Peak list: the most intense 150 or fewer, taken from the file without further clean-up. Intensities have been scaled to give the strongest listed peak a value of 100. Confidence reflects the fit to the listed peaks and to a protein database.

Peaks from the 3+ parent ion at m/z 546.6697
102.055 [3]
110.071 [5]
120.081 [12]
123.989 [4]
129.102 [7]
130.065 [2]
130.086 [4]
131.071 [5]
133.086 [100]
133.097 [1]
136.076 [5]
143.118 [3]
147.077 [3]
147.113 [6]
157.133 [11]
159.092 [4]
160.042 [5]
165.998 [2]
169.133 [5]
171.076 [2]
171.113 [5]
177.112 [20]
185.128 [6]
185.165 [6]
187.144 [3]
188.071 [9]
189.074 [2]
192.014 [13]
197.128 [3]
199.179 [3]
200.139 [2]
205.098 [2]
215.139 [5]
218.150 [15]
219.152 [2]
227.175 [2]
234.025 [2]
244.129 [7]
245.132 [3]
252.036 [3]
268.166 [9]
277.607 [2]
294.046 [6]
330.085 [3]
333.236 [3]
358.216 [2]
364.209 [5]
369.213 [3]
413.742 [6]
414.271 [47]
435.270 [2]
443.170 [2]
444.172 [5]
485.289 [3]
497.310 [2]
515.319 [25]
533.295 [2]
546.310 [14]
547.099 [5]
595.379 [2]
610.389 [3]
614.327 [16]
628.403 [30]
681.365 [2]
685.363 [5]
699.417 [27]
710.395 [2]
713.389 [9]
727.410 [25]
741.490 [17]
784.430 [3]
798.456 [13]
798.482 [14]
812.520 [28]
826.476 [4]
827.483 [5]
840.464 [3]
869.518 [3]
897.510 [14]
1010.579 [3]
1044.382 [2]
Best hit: KRAEELVALLTPVAK
ID confidence: 99%
PTMs: none | Formula: C74H132N20O21 | Bonds covered: 10 of 14 | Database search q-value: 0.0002 | Stretches of unproven order: K1-E4, P12-V13
Matched peaks: 102.055 -> imm. E, 129.102 -> y1-H2O, 130.086 -> y1-NH3, 147.113 -> y1, 200.139 -> y2-H2O, 218.150 -> y2, 219.152 -> y2 M+1, 268.166 -> internal PVA, 364.209 -> b6²⁺, 369.213 -> internal TPVA, 413.742 -> b7²⁺, 414.271 -> y4, 485.289 -> b4, 497.310 -> y5-H2O, 515.319 -> y5, 610.389 -> y6-H2O, 614.327 -> b5, 628.403 -> y6, 699.417 -> a6, 727.410 -> b6, 741.490 -> y7, 798.482 -> a7, 812.520 -> y8, 826.476 -> b7, 869.518 -> a8, 897.510 -> b8

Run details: Protease: trypsin. Note that the instrument was Orbitrap Fusion. Peaks come from MaxQuant's processed lists, in which most multiply charged fragments are given as 1+.